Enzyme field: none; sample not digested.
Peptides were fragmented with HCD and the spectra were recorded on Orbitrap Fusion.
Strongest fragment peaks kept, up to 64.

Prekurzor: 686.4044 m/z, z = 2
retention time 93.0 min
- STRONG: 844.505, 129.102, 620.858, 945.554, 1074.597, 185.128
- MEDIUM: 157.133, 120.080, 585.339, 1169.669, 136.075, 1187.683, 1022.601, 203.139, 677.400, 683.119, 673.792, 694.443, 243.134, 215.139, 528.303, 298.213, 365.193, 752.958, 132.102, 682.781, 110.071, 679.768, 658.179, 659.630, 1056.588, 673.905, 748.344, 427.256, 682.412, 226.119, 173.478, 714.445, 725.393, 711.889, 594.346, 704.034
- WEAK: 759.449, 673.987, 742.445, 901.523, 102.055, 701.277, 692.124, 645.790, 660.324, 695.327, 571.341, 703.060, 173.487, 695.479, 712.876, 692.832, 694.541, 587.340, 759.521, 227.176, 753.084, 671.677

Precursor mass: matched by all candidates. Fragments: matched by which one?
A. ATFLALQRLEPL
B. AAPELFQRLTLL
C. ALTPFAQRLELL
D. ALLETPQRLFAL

Chosen: D (ALLETPQRLFAL).

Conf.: 99%
Explained peaks:
E immonium	102.06
F immonium	120.08
y1	132.10
a2	157.13
b2	185.13
y2	203.14
internal LE-CO	215.14
internal PQ	226.12
internal LL	227.18
internal LE	243.13
b3	298.21
b4	427.26
b5	528.30
b10²⁺	585.34
y10²⁺	594.35
b11²⁺	620.86
precursor-H2O²⁺	677.40
y7	844.51
y8	945.55
b9	1022.60
y9-H2O	1056.59
y9	1074.60
b10	1169.67
y10	1187.68